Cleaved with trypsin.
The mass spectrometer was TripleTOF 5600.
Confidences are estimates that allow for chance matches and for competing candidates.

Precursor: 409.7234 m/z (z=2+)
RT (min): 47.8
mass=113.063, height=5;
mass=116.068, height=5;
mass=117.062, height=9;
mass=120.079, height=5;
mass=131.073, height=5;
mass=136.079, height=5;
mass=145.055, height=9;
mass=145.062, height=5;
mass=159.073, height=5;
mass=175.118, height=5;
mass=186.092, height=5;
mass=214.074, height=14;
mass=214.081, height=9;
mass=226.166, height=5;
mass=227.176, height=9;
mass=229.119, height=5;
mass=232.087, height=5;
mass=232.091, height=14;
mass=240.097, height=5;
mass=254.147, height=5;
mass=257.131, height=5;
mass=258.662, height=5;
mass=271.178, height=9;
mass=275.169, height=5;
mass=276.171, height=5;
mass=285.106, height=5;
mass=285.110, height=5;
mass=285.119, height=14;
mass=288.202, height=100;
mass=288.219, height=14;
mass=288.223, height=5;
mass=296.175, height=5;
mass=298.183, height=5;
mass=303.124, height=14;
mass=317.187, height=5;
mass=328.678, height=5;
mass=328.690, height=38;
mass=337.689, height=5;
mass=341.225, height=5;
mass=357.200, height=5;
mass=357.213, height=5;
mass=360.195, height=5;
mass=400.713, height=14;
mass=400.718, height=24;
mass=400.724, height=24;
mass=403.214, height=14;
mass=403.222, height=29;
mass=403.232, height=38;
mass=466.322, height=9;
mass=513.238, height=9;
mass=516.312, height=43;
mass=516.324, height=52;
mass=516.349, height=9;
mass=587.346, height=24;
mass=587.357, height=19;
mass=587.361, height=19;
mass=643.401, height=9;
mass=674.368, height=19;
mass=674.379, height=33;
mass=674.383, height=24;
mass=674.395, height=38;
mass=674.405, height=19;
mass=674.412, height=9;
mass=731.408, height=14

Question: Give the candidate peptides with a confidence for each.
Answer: {"SGSALDLR": 0.99}

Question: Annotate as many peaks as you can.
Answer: 175.118 y1 | 288.202 y2 | 403.232 y3 | 516.312 y4 | 258.662 y4²⁺ | 587.346 y5 | 674.383 y6 | 337.689 y6²⁺ | 731.408 y7 | 145.062 b2 | 232.091 b3 | 303.124 b4 | 271.178 y2-NH3 | 328.690 y6-H2O²⁺ | 357.200 y7-H2O²⁺ | 214.081 b3-H2O | 285.119 b4-H2O | 513.238 b6-H2O | 400.718 parent-H2O²⁺ | 229.119 internal LD

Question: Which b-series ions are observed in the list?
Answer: b2, b3 and b4.

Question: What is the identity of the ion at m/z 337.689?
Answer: Assignment for m/z 337.689: y6²⁺, i.e. the last 6 residues (SALDLR), charge 2+.

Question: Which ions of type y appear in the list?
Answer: y1, y2, y3, y4, y5, y6 and y7.